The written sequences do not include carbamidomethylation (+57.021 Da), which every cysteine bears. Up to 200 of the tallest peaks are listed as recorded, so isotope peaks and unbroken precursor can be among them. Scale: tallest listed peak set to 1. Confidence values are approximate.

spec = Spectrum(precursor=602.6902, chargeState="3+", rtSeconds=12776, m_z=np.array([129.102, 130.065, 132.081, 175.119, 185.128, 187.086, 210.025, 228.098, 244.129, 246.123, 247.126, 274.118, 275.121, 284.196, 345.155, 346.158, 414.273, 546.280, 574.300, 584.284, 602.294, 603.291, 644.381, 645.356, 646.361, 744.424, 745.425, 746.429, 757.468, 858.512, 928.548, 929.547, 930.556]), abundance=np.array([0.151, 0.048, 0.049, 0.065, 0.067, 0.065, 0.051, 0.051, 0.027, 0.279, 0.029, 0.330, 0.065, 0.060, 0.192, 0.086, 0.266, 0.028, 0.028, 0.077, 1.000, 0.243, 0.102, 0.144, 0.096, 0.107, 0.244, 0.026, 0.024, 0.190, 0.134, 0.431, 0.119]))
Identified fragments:
y1-18: 129.102
b2: 185.128
b3: 284.196
y4: 414.273
y6: 644.381
y7: 757.468
Proposed peptides:
#1 LAVIGLGPGAAELMVPAVK (confidence 90%)
Chemical formula: C83H144N20O22S | Monoisotopic mass: 1805.0485 Da | Precursor mass error: +0.2 ppm | Matched intensity: 14% | Bonds covered: 5 of 18 | Measured neutral mass: 1805.049 Da

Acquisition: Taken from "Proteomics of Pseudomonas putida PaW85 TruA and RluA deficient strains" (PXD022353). Biological source: Pseudomonas putida KT2440. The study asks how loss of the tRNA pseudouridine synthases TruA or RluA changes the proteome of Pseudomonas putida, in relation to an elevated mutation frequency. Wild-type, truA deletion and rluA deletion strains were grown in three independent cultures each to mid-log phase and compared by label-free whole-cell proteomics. Conditions of this sample: strain: PaW85 (KT2440 isogenic); material: whole cells; genotype: truA deletion; medium: M9 glucose + casamino acids; time: mid-log phase. Digest: trypsin. MS used: LTQ Orbitrap XL.